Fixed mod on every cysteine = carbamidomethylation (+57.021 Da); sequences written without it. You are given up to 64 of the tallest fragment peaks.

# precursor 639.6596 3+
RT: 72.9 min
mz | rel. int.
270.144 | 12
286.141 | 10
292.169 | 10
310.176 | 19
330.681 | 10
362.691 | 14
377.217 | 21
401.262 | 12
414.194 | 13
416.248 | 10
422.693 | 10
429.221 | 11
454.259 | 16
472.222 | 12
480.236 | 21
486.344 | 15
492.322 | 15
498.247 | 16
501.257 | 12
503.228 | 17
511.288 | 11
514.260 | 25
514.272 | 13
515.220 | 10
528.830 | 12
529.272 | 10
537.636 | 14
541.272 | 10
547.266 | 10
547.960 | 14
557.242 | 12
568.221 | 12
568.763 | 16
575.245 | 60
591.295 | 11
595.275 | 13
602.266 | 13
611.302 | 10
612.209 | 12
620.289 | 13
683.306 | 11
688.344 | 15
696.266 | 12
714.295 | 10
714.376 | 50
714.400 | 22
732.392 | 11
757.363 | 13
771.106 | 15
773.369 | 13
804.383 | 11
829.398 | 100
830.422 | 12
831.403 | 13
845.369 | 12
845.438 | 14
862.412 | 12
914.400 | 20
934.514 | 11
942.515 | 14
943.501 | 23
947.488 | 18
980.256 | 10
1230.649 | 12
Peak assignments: 310.176 y2; 422.693 b8-H2O 2+; 514.272 y4; 557.242 b5-H2O; 575.245 b5; 688.344 b6; 714.376 y6; 757.363 b7-H2O; 829.398 y7; 845.369 b8-NH3; 862.412 b8
Proposed peptide: MKADEISSLLDSLGFYK
Posterior probability: 0.90
Elemental formula: C86H137N19O28S
Precursor error: -1.6 ppm
Backbone bonds with an ion: 7 of 16
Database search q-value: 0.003

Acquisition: Recorded for this sample: extract: PBS wash with protease inhibitors. The protease used was trypsin. Instrument used: timsTOF Pro.